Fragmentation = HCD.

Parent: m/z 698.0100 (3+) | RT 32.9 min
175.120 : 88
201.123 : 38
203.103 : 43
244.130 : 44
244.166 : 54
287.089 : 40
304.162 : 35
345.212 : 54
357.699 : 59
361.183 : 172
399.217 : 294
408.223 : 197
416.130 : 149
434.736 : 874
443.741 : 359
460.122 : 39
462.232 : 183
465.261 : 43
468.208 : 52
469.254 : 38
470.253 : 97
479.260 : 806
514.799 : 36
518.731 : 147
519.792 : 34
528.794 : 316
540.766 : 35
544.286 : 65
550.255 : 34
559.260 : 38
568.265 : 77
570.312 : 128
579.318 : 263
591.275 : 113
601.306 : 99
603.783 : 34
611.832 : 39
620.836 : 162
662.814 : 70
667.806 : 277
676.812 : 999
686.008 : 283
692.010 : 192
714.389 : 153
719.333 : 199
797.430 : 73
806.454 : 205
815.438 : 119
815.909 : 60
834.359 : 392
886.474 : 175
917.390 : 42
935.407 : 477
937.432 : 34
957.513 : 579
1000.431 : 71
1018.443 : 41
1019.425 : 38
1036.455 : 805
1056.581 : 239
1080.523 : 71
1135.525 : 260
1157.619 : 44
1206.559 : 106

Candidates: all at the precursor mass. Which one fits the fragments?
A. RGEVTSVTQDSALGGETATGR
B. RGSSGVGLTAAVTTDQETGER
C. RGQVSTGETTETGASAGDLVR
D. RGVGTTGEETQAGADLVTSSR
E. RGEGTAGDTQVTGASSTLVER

RGSSGVGLTAAVTTDQETGER (B). The b and y ion matches total 1 for A, 30 for B, 1 for C, 1 for D and 2 for E.

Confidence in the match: 90%
Explained peaks: 175.120 is y1, 201.123 is internal VT, 203.103 is internal TT, 244.130 is internal SGV, 304.162 is y2, 357.699 is b8++, 361.183 is y3, 399.217 is b9-H2O++, 408.223 is b9++, 434.736 is b10-H2O++, 443.741 is b10++, 462.232 is y4, 468.208 is y8++, 470.253 is b11-H2O++, 479.260 is b11++, 518.731 is y9++, 519.792 is b12-H2O++, 528.794 is b12++, 544.286 is b6, 559.260 is y10-H2O++, 568.265 is y10++, 570.312 is b13-H2O++, 579.318 is b13++, 591.275 is y5, 601.306 is b7, 603.783 is y11++, 620.836 is b14-H2O++, 692.010 is precursor-H2O+++, 714.389 is b8, 719.333 is y6, 797.430 is b9-H2O, 815.438 is b9, 815.909 is b17++, 834.359 is y7, 886.474 is b10, 917.390 is y8-H2O, 935.407 is y8, 957.513 is b11, 1018.443 is y9-H2O, 1019.425 is y9-NH3, 1036.455 is y9, 1056.581 is b12, 1135.525 is y10, 1157.619 is b13, 1206.559 is y11